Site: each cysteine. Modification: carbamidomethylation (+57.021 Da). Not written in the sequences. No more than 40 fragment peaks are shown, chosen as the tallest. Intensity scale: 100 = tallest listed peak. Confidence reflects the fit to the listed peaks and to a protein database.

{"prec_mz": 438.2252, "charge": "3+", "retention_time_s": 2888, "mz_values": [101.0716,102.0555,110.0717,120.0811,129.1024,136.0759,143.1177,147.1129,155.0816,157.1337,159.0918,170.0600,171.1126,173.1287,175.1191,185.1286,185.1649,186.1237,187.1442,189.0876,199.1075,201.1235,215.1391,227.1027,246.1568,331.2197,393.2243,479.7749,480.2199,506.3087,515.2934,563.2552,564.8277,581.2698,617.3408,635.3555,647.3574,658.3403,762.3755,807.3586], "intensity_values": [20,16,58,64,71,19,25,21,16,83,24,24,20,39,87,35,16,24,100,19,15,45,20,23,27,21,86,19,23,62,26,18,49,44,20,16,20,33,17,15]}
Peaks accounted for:
175.1191,y1 +R
246.1568,y2 +A
393.2243,y3 +F
506.3087,y4 +I
635.3555,y5 +E
480.2199,b5
581.2698,b6 +T
807.3586,b8 +PE
617.3408,y5-H2O
563.2552,b6-H2O
102.0555,imm. E
110.0717,imm. H
120.0811,imm. F
Top hit: GGDHLTPEIFAR, 99%
Mods: none
Formula: C58H89N17O18
Calculated mass: 1311.6571 Da
Matched intensity: 39%
Bond coverage: 7 of 11
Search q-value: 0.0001
Protein: Serine/threonine protein kinase (MXAN_6183, Q1CZ59)
Protein positions: 53-64
Organism: Myxococcus xanthus
Observed mass: 1311.654 Da
Stretches of unproven order: G1-L5

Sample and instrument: Sample organism: Myxococcus xanthus DK 1622. Recorded for this sample: strain: DK1622 derivative. The proteins underwent trypsin digestion. Acquisition was done on Q Exactive.